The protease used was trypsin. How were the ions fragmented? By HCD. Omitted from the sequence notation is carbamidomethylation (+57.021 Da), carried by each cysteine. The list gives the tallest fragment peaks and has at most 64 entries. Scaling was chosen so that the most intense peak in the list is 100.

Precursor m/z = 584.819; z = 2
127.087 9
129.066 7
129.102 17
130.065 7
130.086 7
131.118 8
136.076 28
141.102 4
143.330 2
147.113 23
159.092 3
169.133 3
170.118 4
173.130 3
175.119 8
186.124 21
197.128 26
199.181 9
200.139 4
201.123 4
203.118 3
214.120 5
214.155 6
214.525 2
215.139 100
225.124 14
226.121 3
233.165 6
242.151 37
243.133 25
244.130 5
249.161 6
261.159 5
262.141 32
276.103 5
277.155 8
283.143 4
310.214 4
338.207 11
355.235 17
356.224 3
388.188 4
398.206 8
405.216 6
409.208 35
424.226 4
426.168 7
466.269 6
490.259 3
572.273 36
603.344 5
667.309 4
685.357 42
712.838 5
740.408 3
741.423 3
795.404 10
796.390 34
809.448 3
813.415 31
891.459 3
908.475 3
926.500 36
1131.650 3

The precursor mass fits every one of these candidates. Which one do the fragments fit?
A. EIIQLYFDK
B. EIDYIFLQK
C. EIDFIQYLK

The answer is A, EIIQLYFDK. Match counts for b and y ions: 8 for A, 3 for B and 3 for C.

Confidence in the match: 99%
Peak annotations: y1 +K 147.113, y2 +D 262.141, y3 +F 409.208, y4 +Y 572.273, y5 +L 685.357, y6 +Q 813.415, y7 +I 926.500, b2 +EI 243.133, y1-18 129.102, y1-17 130.086, y2-18 244.130, y6-18 795.404, y6-17 796.390, y6-18^2+ 398.206, b2-18 225.124, b3-18 338.207, b4-18 466.269, a2 215.139, internal-IQ-28 214.155, internal-IQ 242.151, internal-LY-28 249.161, internal-LY 277.155, internal-IIQ 355.235, internal-QLY 405.216, internal-LYF 424.226, internal-YFD 426.168, imm Y 136.076